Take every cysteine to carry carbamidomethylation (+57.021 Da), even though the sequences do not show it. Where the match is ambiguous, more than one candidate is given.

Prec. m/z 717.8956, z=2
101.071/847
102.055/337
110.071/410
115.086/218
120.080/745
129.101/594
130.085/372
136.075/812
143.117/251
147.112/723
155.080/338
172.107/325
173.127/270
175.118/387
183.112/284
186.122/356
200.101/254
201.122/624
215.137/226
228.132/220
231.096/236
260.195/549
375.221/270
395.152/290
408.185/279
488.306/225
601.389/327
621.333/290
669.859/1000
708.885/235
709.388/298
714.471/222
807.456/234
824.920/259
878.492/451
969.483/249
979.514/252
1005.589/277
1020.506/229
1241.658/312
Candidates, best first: {"QATEYQILLDIK": 0.90}
Modified residues: none
Formula: C65H107N15O21
Precursor mass error: +0.0 ppm
Explained intensity: 44%
Identified fragments: a1 = 101.071 | imm. E = 102.055 | y1-H2O = 129.101 | y1-NH3 = 130.085 | imm. Y = 136.075 | y1 = 147.112 | a2 = 172.107 | b2 = 200.101 | y2 = 260.195 | y3 = 375.221 | y4 = 488.306 | y5 = 601.389 | p-H2O++ = 708.885 | p-H2O++ isotope = 709.388 | y6 = 714.471 | y8 = 1005.589

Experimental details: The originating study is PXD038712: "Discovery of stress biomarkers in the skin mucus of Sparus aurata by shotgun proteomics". Derived from Sparus aurata. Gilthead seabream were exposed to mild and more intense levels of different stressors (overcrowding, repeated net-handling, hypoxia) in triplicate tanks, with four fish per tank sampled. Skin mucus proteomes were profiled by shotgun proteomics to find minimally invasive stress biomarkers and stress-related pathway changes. Recorded for this sample: material: skin mucus; treatment: repeated net-handling. Cleaved with trypsin. Acquisition instrument: Q Exactive.